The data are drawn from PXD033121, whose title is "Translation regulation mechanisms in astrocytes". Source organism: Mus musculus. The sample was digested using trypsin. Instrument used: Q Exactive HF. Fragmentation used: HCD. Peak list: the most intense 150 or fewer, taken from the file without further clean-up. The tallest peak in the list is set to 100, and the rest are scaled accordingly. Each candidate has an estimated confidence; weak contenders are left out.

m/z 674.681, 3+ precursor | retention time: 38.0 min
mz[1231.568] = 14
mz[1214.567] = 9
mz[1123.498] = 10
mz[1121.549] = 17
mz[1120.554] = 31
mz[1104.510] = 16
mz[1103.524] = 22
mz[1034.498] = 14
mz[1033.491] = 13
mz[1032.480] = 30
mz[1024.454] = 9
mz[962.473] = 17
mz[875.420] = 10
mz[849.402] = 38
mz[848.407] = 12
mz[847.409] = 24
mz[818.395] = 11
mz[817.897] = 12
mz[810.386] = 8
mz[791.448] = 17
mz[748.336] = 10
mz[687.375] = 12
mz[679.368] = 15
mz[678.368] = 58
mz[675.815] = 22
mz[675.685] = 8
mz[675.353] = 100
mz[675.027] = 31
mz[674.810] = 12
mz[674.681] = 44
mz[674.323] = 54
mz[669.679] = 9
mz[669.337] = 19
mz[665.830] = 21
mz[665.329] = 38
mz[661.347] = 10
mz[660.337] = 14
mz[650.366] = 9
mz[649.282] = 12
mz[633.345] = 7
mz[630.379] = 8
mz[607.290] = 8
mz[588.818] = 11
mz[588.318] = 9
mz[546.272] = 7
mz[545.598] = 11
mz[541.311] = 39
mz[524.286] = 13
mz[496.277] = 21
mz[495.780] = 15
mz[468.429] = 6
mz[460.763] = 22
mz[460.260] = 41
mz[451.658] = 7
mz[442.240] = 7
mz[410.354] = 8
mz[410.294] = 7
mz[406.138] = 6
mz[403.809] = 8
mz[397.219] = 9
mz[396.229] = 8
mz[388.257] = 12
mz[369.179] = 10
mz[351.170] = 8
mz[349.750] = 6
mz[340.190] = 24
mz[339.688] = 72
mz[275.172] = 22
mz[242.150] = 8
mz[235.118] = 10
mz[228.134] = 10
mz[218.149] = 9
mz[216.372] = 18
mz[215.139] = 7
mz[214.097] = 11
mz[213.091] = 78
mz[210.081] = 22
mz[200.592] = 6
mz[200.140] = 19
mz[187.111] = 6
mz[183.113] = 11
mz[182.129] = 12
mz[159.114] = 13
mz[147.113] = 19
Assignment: [+43.0058]-REIVHIQAGQC[+57.0215]GNQIGAK
How sure: possible
Also possible: [+43.0058]-REIVHLQAGQC[+57.0215]GNQIGAK (possible)
These differ only by I and L, which have the same mass.
Peak labels under the best match:
| m/z | ion |
|---|---|
| 339.688 | b5++ |
| 678.368 | b5 |
| 674.681 | prec+++ |
| 460.260 | b7++ |
| 541.311 | b4 |
| 1032.480 | y10 |
| 340.190 | b5++ M+1 |
| 847.409 | y8 |
| 460.763 | b7++ M+1 |
| 275.172 | y3 |
| 1103.524 | y11 |
| 200.140 | y2-H2O |
| 147.113 | y1 |
| 791.448 | b6 |
| 495.780 | b8++ |
| 679.368 | b5 M+1 |
| 1034.498 | y10 M+2 |
| 1231.568 | y12 |
| 524.286 | b9++ |
| 1033.491 | y10 M+1 |
| 817.897 | b14++ |
| 388.257 | y4 |
| 687.375 | y7 |
| 848.407 | y8 M+1 |
| 588.818 | b10++ M+1 |
| 818.395 | b14++ M+1 |
| 588.318 | b10++ |
| 218.149 | y2 |
| 1214.567 | y12-NH3 |
| 396.229 | b6++ |
| 242.150 | int(IQ) |
| 442.240 | b3 |